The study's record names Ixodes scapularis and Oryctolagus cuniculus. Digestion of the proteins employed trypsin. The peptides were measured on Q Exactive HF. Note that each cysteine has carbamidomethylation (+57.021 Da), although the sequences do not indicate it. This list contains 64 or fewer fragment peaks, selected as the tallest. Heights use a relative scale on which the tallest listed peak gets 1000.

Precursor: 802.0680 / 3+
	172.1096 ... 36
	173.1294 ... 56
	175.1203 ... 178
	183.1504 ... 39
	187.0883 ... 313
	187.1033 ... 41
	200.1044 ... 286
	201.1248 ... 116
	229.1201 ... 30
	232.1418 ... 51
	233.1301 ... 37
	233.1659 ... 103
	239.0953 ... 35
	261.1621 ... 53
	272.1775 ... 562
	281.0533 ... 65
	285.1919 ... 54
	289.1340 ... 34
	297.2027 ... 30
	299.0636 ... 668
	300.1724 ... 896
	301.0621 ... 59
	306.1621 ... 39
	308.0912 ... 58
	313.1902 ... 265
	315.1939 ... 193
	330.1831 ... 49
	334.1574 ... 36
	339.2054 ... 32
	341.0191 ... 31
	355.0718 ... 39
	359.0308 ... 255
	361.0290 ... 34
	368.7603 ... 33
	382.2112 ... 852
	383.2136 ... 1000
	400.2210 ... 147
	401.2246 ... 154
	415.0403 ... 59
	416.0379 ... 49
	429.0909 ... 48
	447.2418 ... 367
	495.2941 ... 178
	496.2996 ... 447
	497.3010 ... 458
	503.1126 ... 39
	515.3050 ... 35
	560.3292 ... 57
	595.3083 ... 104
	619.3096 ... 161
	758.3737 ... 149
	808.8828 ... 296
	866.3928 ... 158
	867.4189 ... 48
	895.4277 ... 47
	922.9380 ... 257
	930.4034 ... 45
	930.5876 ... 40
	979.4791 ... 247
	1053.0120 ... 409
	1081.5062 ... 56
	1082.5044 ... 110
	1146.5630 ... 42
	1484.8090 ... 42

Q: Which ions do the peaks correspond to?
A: y_1 175.1203; a_2 272.1775; b_2 300.1724; b_3 447.2418; b_4 560.3292; y_4 595.3083; y_8++ 619.3096; y_5 758.3737; y_11++ 808.8828; y_12++ 866.3928; y_6 895.4277; y_13++ 922.9380; y_14++ 979.4791; y_15++ 1053.0120; y_7 1081.5062

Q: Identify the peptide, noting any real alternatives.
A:
1) LWFLLDYTDRWHYFLCR (0.99)

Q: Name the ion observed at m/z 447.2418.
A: The peak at m/z 447.2418 is b_3: the first 3 residues (LWF), charge 1+.

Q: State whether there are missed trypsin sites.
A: 1 altogether: after R10.

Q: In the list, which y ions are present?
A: y1, y4, y5, y6, y7, y8, y11, y12, y13, y14 and y15.